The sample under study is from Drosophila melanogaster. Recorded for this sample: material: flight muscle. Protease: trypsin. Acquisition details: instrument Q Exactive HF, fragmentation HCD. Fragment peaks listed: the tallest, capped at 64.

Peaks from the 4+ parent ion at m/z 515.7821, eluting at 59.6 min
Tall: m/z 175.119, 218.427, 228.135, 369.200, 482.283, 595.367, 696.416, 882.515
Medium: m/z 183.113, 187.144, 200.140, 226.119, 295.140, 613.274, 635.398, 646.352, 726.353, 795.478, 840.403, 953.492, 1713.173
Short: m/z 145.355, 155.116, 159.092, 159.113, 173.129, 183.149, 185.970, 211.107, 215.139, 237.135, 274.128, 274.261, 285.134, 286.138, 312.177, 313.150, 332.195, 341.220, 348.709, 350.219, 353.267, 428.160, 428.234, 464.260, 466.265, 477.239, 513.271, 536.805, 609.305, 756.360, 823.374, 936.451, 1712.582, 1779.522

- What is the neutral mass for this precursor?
  Result 2059.099 Da; calc: (m/z − 1.00728) × 4.

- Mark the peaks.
  175.12 y1+; 312.18 y2+; 369.20 y3+; 482.28 y4+; 595.37 y5+; 696.42 y6+; 348.71 y6++; 795.48 y7+; 882.52 y8+; 228.14 b2+; 341.22 b3+; 953.49 b9+; 477.24 b9++; 211.11 b2-NH3+; 936.45 b9-NH3+; 200.14 a2+; 187.14 int TL-CO; 215.14 int TL; 226.12 int PQ; 237.14 int VH; 285.13 int HF; 295.14 int PQS-H2O; 313.15 int PQS; 350.22 int IVH; 464.26 int NIVH

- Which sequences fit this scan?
  * LNIVHFGGDPQSVTLLGHR (prob. 99%)

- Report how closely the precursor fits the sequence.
  The computed m/z is 515.7814; the error is therefore +1.4 ppm.

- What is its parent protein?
  Neurotactin (Nrt, P23654), residues 530 to 548.

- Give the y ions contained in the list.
  y1, y2, y3, y4, y5, y6, y7 and y8.

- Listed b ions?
  b2, b3 and b9.